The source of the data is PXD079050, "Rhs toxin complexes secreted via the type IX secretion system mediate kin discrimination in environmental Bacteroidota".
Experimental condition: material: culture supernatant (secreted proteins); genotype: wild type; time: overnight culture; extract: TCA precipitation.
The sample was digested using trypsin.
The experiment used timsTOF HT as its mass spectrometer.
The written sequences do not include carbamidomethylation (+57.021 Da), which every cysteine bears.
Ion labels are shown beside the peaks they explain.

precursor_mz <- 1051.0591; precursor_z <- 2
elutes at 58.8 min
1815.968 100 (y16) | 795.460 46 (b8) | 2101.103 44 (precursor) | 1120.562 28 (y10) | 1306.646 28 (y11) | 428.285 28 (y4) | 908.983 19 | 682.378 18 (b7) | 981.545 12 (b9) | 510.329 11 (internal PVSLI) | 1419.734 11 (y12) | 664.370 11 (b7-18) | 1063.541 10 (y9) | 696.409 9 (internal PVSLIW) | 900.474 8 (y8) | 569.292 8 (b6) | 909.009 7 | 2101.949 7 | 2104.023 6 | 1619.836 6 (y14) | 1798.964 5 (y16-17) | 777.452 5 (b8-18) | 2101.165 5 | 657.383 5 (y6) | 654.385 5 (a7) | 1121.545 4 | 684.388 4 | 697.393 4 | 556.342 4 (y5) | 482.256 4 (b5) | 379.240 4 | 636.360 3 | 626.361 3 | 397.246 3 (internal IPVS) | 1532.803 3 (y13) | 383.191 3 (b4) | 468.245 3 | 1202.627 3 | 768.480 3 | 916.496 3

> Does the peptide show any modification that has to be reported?
No.

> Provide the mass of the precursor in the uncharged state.
Take the m/z, subtract 1.00728, multiply what remains by 2, and you get 2100.104 Da.

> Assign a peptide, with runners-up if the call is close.
DGIPVSLIWGYDQTQPIAK
Reliability: confident, 99%

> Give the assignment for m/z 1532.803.
mz=1532.803; ion=y13; description=the last 13 residues (LIWGYDQTQPIAK), charge 1+

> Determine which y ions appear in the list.
y4, y5, y6, y8, y9, y10, y11, y12, y13, y14 and y16.